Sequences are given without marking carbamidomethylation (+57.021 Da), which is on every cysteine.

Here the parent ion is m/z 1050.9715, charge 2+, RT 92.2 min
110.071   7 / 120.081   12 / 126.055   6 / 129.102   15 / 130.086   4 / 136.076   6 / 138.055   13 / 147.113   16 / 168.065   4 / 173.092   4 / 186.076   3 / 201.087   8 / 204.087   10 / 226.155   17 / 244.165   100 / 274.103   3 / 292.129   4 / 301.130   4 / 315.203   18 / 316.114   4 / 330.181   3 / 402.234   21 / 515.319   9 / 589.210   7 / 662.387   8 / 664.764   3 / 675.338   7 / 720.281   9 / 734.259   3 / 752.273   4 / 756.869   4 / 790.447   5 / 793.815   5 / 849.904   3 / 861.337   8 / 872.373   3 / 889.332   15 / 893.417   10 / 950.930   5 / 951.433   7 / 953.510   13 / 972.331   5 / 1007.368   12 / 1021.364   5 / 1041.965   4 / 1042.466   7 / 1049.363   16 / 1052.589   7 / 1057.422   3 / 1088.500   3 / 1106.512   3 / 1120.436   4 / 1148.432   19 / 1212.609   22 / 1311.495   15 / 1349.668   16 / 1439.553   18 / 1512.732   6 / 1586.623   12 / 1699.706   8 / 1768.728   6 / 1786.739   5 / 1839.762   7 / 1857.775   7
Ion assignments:
  147.113 y1
  244.165 y2
  315.203 y3
  402.234 y4
  515.319 y5
  662.387 y6
  790.447 y7
  953.510 y8
  1212.609 y10
  1349.668 y11
  675.338 y11²⁺
  1512.732 y12
  756.869 y12²⁺
  849.904 y14²⁺
  893.417 y15²⁺
  950.930 y16²⁺
  201.087 b2
  316.114 b3
  589.210 b6
  752.273 b7
  889.332 b8
  1049.363 b9
  1148.432 b10
  1311.495 b11
  1439.553 b12
  720.281 b12²⁺
  1586.623 b13
  793.815 b13²⁺
  1699.706 b14
  1786.739 b15
  1857.775 b16
  129.102 y1-H2O
  130.086 y1-NH3
  226.155 y2-H2O
  734.259 b7-H2O
  1768.728 b15-H2O
  1839.762 b16-H2O
  173.092 a2
  861.337 a8
  1021.364 a9
  1120.436 a10
  1041.965 p-H2O²⁺
  1042.466 p-NH3²⁺
  274.103 internal SGE
  292.129 internal YQ
  301.130 internal YH
  110.071 Imm-H
  120.081 Imm-F
  136.076 Imm-Y
  951.433 y16²⁺+i
Possible peptides: {"AEDSGEYHCVYQFLSAPK": 0.99}
PTMs: only the fixed ones | Molecular formula: C93H133N23O31S | Monoisotopic mass: 2099.9259 Da | Mass error: +1.2 ppm | Share of listed intensity explained: 87% | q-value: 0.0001 | Protein match: Neuroplastin (NPTN, A0A3Q1LL79) | Species: Bos taurus | Residues the ladder does not order: A1-E2, G5-E6

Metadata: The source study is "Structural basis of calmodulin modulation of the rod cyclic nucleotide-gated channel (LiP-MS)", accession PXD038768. Organism(s): Bos taurus. Experimental condition: material: rod outer segment membranes. Enzyme: trypsin. Fragmentation was carried out by HCD, with Orbitrap Exploris 480 as the instrument.